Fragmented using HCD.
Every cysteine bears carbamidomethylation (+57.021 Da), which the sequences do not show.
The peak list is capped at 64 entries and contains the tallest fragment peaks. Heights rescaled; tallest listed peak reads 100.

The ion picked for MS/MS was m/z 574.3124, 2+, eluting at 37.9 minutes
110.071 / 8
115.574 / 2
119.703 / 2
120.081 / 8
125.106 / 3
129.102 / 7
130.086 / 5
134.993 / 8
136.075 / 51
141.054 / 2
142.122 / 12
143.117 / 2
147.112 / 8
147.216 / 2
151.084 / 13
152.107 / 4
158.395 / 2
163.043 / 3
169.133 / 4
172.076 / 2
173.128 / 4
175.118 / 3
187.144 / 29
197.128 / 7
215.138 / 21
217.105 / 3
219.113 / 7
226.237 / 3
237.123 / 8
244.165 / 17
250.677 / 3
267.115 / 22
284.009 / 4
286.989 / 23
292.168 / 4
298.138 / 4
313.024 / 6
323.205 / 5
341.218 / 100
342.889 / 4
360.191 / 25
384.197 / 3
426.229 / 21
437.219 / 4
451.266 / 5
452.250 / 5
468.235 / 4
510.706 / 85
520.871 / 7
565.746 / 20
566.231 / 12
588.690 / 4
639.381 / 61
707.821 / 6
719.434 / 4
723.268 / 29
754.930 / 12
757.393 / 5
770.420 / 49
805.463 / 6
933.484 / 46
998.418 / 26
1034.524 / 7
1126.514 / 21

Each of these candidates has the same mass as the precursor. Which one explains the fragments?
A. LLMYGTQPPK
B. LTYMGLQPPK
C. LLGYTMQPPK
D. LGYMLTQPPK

B = LTYMGLQPPK. b and y ion matches: 4 for A, 8 for B, 4 for C and 4 for D.

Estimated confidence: secure
Peaks accounted for: 341.22 y(3); 639.38 y(6); 136.08 Imm-Y; 770.42 y(7); 933.48 y(8); 187.14 a(2); 360.19 b(3)-18; 215.14 b(2); 244.17 y(2); 147.11 y(1); 1034.52 y(9); 197.13 b(2)-18; 129.10 y(1)-18; 451.27 y(4)-18; 452.25 y(4)-17; 130.09 y(1)-17; 323.21 y(3)-18